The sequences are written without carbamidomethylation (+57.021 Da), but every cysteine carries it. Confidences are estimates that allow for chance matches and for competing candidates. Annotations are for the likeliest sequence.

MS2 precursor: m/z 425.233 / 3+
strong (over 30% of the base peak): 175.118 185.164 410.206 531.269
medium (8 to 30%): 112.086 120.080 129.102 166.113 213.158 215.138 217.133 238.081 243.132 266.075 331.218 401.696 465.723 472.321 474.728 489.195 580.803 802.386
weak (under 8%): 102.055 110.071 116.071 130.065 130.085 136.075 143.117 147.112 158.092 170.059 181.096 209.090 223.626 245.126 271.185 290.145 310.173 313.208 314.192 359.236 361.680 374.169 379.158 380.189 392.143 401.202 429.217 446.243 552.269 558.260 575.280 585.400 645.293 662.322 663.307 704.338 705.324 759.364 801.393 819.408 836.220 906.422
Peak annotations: 175.118 (y1 +R), 331.218 (y2 +R), 166.113 (y2²⁺), 446.243 (y3 +D), 223.626 (y3²⁺), 361.680 (y5²⁺ +FE), 819.408 (y6 +P), 410.206 (y6²⁺), 474.728 (y7²⁺ +E), 531.269 (y8²⁺ +I), 580.803 (y9²⁺ +V), 213.158 (b2 +IV), 158.092 (y1-NH3), 313.208 (y2-H2O), 314.192 (y2-NH3), 429.217 (y3-NH3), 558.260 (y4-NH3), 704.338 (y5-H2O), 705.324 (y5-NH3), 801.393 (y6-H2O), 802.386 (y6-NH3), 401.202 (y6-H2O²⁺), 401.696 (y6-NH3²⁺), 465.723 (y7-H2O²⁺), 185.164 (a2), 215.138 (int IE-CO), 217.133 (int PF-CO), 243.132 (int IE), 245.126 (int PF), 374.169 (int EPF), 392.143 (int FED), 489.195 (int PFED), 645.293 (int PFEDR), 102.055 (imm. E), 112.086 (imm. R-NH3), 120.080 (imm. F)
Sequence: IVIEPFEDRR, very high, 99%
Calculated mass: 1272.6826 Da
Residues whose order the peaks leave open: F6-E7

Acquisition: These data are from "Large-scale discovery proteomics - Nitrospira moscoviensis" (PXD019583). Organism: Nitrospira moscoviensis. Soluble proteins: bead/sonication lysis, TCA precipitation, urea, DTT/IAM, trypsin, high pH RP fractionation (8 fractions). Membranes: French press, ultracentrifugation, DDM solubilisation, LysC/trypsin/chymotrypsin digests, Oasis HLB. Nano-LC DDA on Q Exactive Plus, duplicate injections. Conditions of this sample: run type: fraction series; strain: M-1; genome: NZ_CP011801.1; material: cells; medium: NOB mineral salts medium with nitrite; setting: membrane bioreactor, steady state; extract: soluble protein fraction, high pH reversed-phase fractionated; fraction: high pH fraction 4. Proteolysis: trypsin.